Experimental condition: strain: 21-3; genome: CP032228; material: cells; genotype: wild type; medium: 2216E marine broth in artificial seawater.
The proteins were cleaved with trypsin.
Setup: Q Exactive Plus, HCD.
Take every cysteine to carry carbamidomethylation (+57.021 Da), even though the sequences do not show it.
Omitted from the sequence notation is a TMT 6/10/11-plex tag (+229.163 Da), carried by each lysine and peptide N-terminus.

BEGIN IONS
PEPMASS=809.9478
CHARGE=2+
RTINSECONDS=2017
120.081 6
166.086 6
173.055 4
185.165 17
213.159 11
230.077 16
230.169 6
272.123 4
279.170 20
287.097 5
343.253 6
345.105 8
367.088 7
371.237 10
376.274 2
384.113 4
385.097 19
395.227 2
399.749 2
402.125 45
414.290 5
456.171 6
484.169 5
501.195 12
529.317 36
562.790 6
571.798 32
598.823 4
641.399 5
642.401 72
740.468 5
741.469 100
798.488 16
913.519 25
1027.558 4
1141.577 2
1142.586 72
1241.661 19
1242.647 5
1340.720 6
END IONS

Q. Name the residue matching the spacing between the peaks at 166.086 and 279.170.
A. Subtraction gives 113.084, which matches the residue mass of leucine or isoleucine (L/I) (113.084).

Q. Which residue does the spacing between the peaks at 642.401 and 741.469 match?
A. The spacing comes out at 99.068. That corresponds to valine (V), residue mass 99.068.

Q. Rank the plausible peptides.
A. IADIVGDNDVVLF
Estimated confidence: firm, 99%

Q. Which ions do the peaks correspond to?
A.
b5	741.469
b9	1142.586
b4	642.401
internal GDND	402.125
b3	529.317
b7	913.519
y2	279.170
b10	1241.661
internal IV-CO	185.165
b6	798.488
internal DN	230.077
internal IV	213.159
internal DND	345.105
b1	343.253
y1	166.086
whole tag	230.169
b11	1340.720
F immonium	120.081
b2	414.290
internal GDN	287.097
b8	1027.558
internal GD	173.055
internal VGD	272.123

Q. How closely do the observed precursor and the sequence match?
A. m/z calculated: 809.9481. Resulting error: -0.4 ppm.

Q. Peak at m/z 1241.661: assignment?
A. Ion: b10. m/z: 1241.661. Corresponds to the first 10 residues (IADIVGDNDV), charge 1+.

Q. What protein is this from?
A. Glutaredoxin (grlA, A0A222ESG6), residues 8 to 20 (shared; other genes: 1).

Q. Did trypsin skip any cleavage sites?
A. There are none.